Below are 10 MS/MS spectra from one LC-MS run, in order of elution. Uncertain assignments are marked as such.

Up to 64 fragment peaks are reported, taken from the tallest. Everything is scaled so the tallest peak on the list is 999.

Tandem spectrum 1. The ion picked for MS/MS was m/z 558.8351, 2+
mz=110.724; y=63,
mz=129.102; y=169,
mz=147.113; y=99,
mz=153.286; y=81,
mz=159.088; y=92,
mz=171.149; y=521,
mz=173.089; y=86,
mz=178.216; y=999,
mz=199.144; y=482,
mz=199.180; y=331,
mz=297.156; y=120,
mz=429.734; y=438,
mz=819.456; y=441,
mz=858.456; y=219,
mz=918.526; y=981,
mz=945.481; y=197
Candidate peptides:
* VVVTK[+114.0429]TVEK 90%
Mods: a diglycine remnant of ubiquitin on K5 | Calculated mass: 1115.6550 Da | Precursor error: +0.6 ppm | Share of listed intensity explained: 51%
Ion assignments:
mz=110.724; y=63; annotation=n/a,
mz=129.102; y=169; annotation=y1-H2O,
mz=147.113; y=99; annotation=y1,
mz=153.286; y=81; annotation=n/a,
mz=159.088; y=92; annotation=n/a,
mz=171.149; y=521; annotation=a2,
mz=173.089; y=86; annotation=n/a,
mz=178.216; y=999; annotation=n/a,
mz=199.144; y=482; annotation=b2,
mz=199.180; y=331; annotation=n/a,
mz=297.156; y=120; annotation=n/a,
mz=429.734; y=438; annotation=n/a,
mz=819.456; y=441; annotation=y6,
mz=858.456; y=219; annotation=n/a,
mz=918.526; y=981; annotation=y7,
mz=945.481; y=197; annotation=n/a

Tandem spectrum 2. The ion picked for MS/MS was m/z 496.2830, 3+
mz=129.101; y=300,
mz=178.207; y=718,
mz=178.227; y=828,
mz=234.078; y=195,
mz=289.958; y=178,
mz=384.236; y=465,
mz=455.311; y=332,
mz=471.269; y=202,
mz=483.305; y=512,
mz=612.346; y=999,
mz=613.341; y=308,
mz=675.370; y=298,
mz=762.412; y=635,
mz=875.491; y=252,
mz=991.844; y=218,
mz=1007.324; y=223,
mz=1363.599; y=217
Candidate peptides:
* RINVELSTK[+114.0429]GQK 85%
Mods: a diglycine remnant of ubiquitin on K9 | Calculated mass: 1485.8263 Da | Precursor error: +0.6 ppm | Share of listed intensity explained: 55%
Ion assignments:
mz=129.101; y=300; annotation=y1-H2O,
mz=178.207; y=718; annotation=n/a,
mz=178.227; y=828; annotation=n/a,
mz=234.078; y=195; annotation=n/a,
mz=289.958; y=178; annotation=n/a,
mz=384.236; y=465; annotation=b3,
mz=455.311; y=332; annotation=a4,
mz=471.269; y=202; annotation=n/a,
mz=483.305; y=512; annotation=b4,
mz=612.346; y=999; annotation=b5,
mz=613.341; y=308; annotation=n/a,
mz=675.370; y=298; annotation=y5,
mz=762.412; y=635; annotation=y6,
mz=875.491; y=252; annotation=y7,
mz=991.844; y=218; annotation=n/a,
mz=1007.324; y=223; annotation=n/a,
mz=1363.599; y=217; annotation=n/a

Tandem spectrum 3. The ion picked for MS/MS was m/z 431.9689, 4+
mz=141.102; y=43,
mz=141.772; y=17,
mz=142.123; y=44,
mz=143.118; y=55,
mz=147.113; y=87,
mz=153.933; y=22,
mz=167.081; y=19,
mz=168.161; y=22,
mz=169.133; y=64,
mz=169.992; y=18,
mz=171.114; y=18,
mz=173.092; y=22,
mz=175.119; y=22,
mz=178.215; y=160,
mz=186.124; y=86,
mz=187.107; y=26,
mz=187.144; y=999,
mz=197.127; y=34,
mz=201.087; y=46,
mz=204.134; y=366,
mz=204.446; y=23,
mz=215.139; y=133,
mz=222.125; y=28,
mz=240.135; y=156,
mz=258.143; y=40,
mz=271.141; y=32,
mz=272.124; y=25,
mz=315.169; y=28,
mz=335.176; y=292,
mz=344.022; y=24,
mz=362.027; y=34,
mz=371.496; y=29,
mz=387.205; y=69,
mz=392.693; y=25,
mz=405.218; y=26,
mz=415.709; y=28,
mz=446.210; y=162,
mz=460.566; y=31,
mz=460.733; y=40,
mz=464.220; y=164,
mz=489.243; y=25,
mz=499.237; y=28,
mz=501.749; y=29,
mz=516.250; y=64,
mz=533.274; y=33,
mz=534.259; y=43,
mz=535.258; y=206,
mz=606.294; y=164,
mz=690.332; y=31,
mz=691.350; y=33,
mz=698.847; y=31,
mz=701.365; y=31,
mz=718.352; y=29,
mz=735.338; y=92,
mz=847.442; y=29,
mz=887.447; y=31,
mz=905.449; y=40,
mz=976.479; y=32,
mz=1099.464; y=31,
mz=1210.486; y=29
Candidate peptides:
* TIEKFEK[+114.0429]EAAEMGK 95%
* TIEK[+114.0429]FEKEAAEMGK 5%
The doubt is over which residue is modified.
Mods: a diglycine remnant of ubiquitin on K7 | Calculated mass: 1723.8451 Da | Precursor error: +0.8 ppm | Share of listed intensity explained: 68%
Ion assignments for the leading candidate:
mz=141.102; y=43; annotation=n/a,
mz=141.772; y=17; annotation=n/a,
mz=142.123; y=44; annotation=n/a,
mz=143.118; y=55; annotation=n/a,
mz=147.113; y=87; annotation=y1,
mz=153.933; y=22; annotation=n/a,
mz=167.081; y=19; annotation=n/a,
mz=168.161; y=22; annotation=n/a,
mz=169.133; y=64; annotation=n/a,
mz=169.992; y=18; annotation=n/a,
mz=171.114; y=18; annotation=n/a,
mz=173.092; y=22; annotation=internal EA-CO,
mz=175.119; y=22; annotation=n/a,
mz=178.215; y=160; annotation=n/a,
mz=186.124; y=86; annotation=y2-H2O,
mz=187.107; y=26; annotation=y2-NH3,
mz=187.144; y=999; annotation=a2,
mz=197.127; y=34; annotation=b2-H2O,
mz=201.087; y=46; annotation=internal EA,
mz=204.134; y=366; annotation=y2,
mz=204.446; y=23; annotation=n/a,
mz=215.139; y=133; annotation=b2,
mz=222.125; y=28; annotation=n/a,
mz=240.135; y=156; annotation=n/a,
mz=258.143; y=40; annotation=n/a,
mz=271.141; y=32; annotation=n/a,
mz=272.124; y=25; annotation=internal EAA,
mz=315.169; y=28; annotation=n/a,
mz=335.176; y=292; annotation=y3,
mz=344.022; y=24; annotation=n/a,
mz=362.027; y=34; annotation=n/a,
mz=371.496; y=29; annotation=n/a,
mz=387.205; y=69; annotation=internal EKF-H2O,
mz=392.693; y=25; annotation=n/a,
mz=405.218; y=26; annotation=internal EKF,
mz=415.709; y=28; annotation=n/a,
mz=446.210; y=162; annotation=y4-H2O,
mz=460.566; y=31; annotation=n/a,
mz=460.733; y=40; annotation=n/a,
mz=464.220; y=164; annotation=y4,
mz=489.243; y=25; annotation=y8^2,
mz=499.237; y=28; annotation=n/a,
mz=501.749; y=29; annotation=n/a,
mz=516.250; y=64; annotation=n/a,
mz=533.274; y=33; annotation=n/a,
mz=534.259; y=43; annotation=internal EKFE,
mz=535.258; y=206; annotation=y5,
mz=606.294; y=164; annotation=y6,
mz=690.332; y=31; annotation=n/a,
mz=691.350; y=33; annotation=y11^2,
mz=698.847; y=31; annotation=n/a,
mz=701.365; y=31; annotation=n/a,
mz=718.352; y=29; annotation=n/a,
mz=735.338; y=92; annotation=y7,
mz=847.442; y=29; annotation=n/a,
mz=887.447; y=31; annotation=n/a,
mz=905.449; y=40; annotation=n/a,
mz=976.479; y=32; annotation=n/a,
mz=1099.464; y=31; annotation=n/a,
mz=1210.486; y=29; annotation=n/a

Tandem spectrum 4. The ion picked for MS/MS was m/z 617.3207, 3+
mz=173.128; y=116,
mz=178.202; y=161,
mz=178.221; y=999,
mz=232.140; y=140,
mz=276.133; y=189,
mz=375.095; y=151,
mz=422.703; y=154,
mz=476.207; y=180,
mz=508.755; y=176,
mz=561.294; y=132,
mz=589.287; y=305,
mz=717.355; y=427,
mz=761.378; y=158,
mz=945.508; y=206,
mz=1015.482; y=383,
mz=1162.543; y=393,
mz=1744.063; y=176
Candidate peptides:
* FQSIVIGC[+57.0215]ALEDQK[+114.0429]K 80%
* FQSIVIGC[+57.0215]ALEDQKK[+114.0429] 10%
The doubt is over which residue is modified.
Ion assignments for the leading candidate:
mz=173.128; y=116; annotation=n/a,
mz=178.202; y=161; annotation=n/a,
mz=178.221; y=999; annotation=n/a,
mz=232.140; y=140; annotation=n/a,
mz=276.133; y=189; annotation=b2,
mz=375.095; y=151; annotation=n/a,
mz=422.703; y=154; annotation=n/a,
mz=476.207; y=180; annotation=n/a,
mz=508.755; y=176; annotation=n/a,
mz=561.294; y=132; annotation=n/a,
mz=589.287; y=305; annotation=n/a,
mz=717.355; y=427; annotation=n/a,
mz=761.378; y=158; annotation=y5,
mz=945.508; y=206; annotation=y7,
mz=1015.482; y=383; annotation=n/a,
mz=1162.543; y=393; annotation=y9,
mz=1744.063; y=176; annotation=n/a

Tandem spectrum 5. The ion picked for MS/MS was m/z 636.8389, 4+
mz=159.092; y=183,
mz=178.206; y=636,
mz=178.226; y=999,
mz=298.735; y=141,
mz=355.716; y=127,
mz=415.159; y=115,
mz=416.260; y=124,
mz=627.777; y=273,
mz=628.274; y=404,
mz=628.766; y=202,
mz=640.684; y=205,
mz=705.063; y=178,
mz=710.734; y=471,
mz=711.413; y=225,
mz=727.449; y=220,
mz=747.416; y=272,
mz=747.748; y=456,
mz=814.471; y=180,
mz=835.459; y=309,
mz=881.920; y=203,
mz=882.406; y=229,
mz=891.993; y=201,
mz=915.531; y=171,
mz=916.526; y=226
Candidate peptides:
* GDNQPLHIFDK[+114.0429]LHTSPLTQIR 90%
Mods: a diglycine remnant of ubiquitin on K11 | Calculated mass: 2543.3245 Da | Precursor error: +0.8 ppm | Share of listed intensity explained: 31%
Ion assignments:
mz=159.092; y=183; annotation=n/a,
mz=178.206; y=636; annotation=n/a,
mz=178.226; y=999; annotation=n/a,
mz=298.735; y=141; annotation=n/a,
mz=355.716; y=127; annotation=y6-NH3^2,
mz=415.159; y=115; annotation=b4,
mz=416.260; y=124; annotation=y3,
mz=627.777; y=273; annotation=n/a,
mz=628.274; y=404; annotation=n/a,
mz=628.766; y=202; annotation=n/a,
mz=640.684; y=205; annotation=y15^3,
mz=705.063; y=178; annotation=n/a,
mz=710.734; y=471; annotation=y17^3,
mz=711.413; y=225; annotation=n/a,
mz=727.449; y=220; annotation=y6,
mz=747.416; y=272; annotation=n/a,
mz=747.748; y=456; annotation=n/a,
mz=814.471; y=180; annotation=y7,
mz=835.459; y=309; annotation=y13^2,
mz=881.920; y=203; annotation=n/a,
mz=882.406; y=229; annotation=n/a,
mz=891.993; y=201; annotation=y14^2,
mz=915.531; y=171; annotation=y8,
mz=916.526; y=226; annotation=n/a

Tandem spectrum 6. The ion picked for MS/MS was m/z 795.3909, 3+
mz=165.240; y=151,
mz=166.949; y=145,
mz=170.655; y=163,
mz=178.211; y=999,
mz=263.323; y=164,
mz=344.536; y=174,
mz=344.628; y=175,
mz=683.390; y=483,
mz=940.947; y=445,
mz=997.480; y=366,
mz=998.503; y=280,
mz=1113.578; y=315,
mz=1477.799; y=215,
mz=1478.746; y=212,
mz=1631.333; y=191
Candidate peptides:
* GFSVIGWYHSHPAFDPNPSLR 60%
Ion assignments:
mz=165.240; y=151; annotation=n/a,
mz=166.949; y=145; annotation=n/a,
mz=170.655; y=163; annotation=n/a,
mz=178.211; y=999; annotation=n/a,
mz=263.323; y=164; annotation=n/a,
mz=344.536; y=174; annotation=n/a,
mz=344.628; y=175; annotation=n/a,
mz=683.390; y=483; annotation=y6,
mz=940.947; y=445; annotation=y16^2,
mz=997.480; y=366; annotation=y17^2,
mz=998.503; y=280; annotation=y9-H2O,
mz=1113.578; y=315; annotation=y10,
mz=1477.799; y=215; annotation=n/a,
mz=1478.746; y=212; annotation=n/a,
mz=1631.333; y=191; annotation=n/a

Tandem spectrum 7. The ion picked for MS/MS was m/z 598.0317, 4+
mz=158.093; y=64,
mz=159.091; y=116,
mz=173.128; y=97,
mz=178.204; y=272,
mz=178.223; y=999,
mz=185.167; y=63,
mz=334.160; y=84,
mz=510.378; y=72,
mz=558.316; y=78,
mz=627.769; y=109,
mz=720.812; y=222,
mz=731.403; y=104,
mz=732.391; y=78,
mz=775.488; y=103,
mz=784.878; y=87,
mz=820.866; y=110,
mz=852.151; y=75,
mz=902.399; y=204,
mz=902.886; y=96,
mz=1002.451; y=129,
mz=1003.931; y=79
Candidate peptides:
* NASLSIYSIWFYDKNDC[+57.0215]HR 90%
Mods: carbamidomethylation on C17 | Calculated mass: 2388.0957 Da | Precursor error: +0.8 ppm | Share of listed intensity explained: 29%
Ion assignments:
mz=158.093; y=64; annotation=a2,
mz=159.091; y=116; annotation=W immonium,
mz=173.128; y=97; annotation=n/a,
mz=178.204; y=272; annotation=n/a,
mz=178.223; y=999; annotation=n/a,
mz=185.167; y=63; annotation=n/a,
mz=334.160; y=84; annotation=n/a,
mz=510.378; y=72; annotation=n/a,
mz=558.316; y=78; annotation=n/a,
mz=627.769; y=109; annotation=y9^2,
mz=720.812; y=222; annotation=y10^2,
mz=731.403; y=104; annotation=n/a,
mz=732.391; y=78; annotation=n/a,
mz=775.488; y=103; annotation=n/a,
mz=784.878; y=87; annotation=n/a,
mz=820.866; y=110; annotation=y12^2,
mz=852.151; y=75; annotation=n/a,
mz=902.399; y=204; annotation=y13^2,
mz=902.886; y=96; annotation=n/a,
mz=1002.451; y=129; annotation=y15^2,
mz=1003.931; y=79; annotation=n/a

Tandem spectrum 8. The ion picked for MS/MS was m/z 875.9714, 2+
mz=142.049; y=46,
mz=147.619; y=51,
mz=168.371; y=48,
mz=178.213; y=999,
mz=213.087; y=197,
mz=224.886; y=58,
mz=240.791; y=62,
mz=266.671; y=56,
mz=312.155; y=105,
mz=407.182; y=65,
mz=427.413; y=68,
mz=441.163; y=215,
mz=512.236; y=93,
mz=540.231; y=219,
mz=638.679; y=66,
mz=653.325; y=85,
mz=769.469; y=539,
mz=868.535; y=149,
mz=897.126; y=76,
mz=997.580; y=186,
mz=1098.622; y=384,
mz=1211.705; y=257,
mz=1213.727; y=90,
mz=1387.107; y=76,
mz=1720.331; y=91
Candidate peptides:
* [+42.0106]-ADPDVLTEVPAALK[+114.0429]R 90%
Mods: acetylation on the N-terminus and a diglycine remnant of ubiquitin on K14 | Calculated mass: 1749.9261 Da | Precursor error: +1.2 ppm | Share of listed intensity explained: 55%
Ion assignments:
mz=142.049; y=46; annotation=n/a,
mz=147.619; y=51; annotation=n/a,
mz=168.371; y=48; annotation=n/a,
mz=178.213; y=999; annotation=n/a,
mz=213.087; y=197; annotation=internal DP,
mz=224.886; y=58; annotation=n/a,
mz=240.791; y=62; annotation=n/a,
mz=266.671; y=56; annotation=n/a,
mz=312.155; y=105; annotation=internal PDV,
mz=407.182; y=65; annotation=n/a,
mz=427.413; y=68; annotation=n/a,
mz=441.163; y=215; annotation=b4,
mz=512.236; y=93; annotation=a5,
mz=540.231; y=219; annotation=b5,
mz=638.679; y=66; annotation=n/a,
mz=653.325; y=85; annotation=n/a,
mz=769.469; y=539; annotation=y6,
mz=868.535; y=149; annotation=y7,
mz=897.126; y=76; annotation=n/a,
mz=997.580; y=186; annotation=y8,
mz=1098.622; y=384; annotation=y9,
mz=1211.705; y=257; annotation=y10,
mz=1213.727; y=90; annotation=n/a,
mz=1387.107; y=76; annotation=n/a,
mz=1720.331; y=91; annotation=n/a

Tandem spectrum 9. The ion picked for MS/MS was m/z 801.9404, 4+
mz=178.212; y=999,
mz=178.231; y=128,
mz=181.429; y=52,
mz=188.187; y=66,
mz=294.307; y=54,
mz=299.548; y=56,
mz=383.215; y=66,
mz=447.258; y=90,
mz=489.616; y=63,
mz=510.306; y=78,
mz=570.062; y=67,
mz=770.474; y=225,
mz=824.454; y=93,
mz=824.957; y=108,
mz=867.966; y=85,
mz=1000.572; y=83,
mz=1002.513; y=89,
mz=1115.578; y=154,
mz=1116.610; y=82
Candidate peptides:
* VAIEHLDKISDSVLVDIK[+114.0429]DTEPLIQTAK 50%
* VAIEHLDK[+114.0429]ISDSVLVDIKDTEPLIQTAK 10%
The doubt is over which residue is modified.
Ion assignments for the leading candidate:
mz=178.212; y=999; annotation=n/a,
mz=178.231; y=128; annotation=n/a,
mz=181.429; y=52; annotation=n/a,
mz=188.187; y=66; annotation=n/a,
mz=294.307; y=54; annotation=n/a,
mz=299.548; y=56; annotation=n/a,
mz=383.215; y=66; annotation=n/a,
mz=447.258; y=90; annotation=y4,
mz=489.616; y=63; annotation=n/a,
mz=510.306; y=78; annotation=b9^2,
mz=570.062; y=67; annotation=n/a,
mz=770.474; y=225; annotation=y7,
mz=824.454; y=93; annotation=n/a,
mz=824.957; y=108; annotation=n/a,
mz=867.966; y=85; annotation=b16^2,
mz=1000.572; y=83; annotation=y9,
mz=1002.513; y=89; annotation=n/a,
mz=1115.578; y=154; annotation=y10,
mz=1116.610; y=82; annotation=n/a

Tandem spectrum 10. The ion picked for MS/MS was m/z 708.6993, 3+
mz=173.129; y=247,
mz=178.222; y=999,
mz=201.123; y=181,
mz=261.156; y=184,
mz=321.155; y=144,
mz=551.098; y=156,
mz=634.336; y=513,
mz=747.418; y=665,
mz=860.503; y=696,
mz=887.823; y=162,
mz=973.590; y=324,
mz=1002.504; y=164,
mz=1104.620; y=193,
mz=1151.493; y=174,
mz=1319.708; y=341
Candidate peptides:
* LSDFNDITNMLLLK[+114.0429]MNK 99%
Mods: a diglycine remnant of ubiquitin on K14 | Calculated mass: 2123.0755 Da | Precursor error: +0.3 ppm | Share of listed intensity explained: 68%
Ion assignments:
mz=173.129; y=247; annotation=a2,
mz=178.222; y=999; annotation=n/a,
mz=201.123; y=181; annotation=b2,
mz=261.156; y=184; annotation=y2,
mz=321.155; y=144; annotation=n/a,
mz=551.098; y=156; annotation=n/a,
mz=634.336; y=513; annotation=y4,
mz=747.418; y=665; annotation=y5,
mz=860.503; y=696; annotation=y6,
mz=887.823; y=162; annotation=n/a,
mz=973.590; y=324; annotation=y7,
mz=1002.504; y=164; annotation=n/a,
mz=1104.620; y=193; annotation=y8,
mz=1151.493; y=174; annotation=b10,
mz=1319.708; y=341; annotation=y10

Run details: Species sampled: Homo sapiens. Sample conditions: strain: HEK293T; material: cells; extract: K-ε-GG ubiquitin remnant peptide enrichment. The proteins had been digested by trypsin. Instrument and fragmentation method: Orbitrap Fusion Lumos, HCD.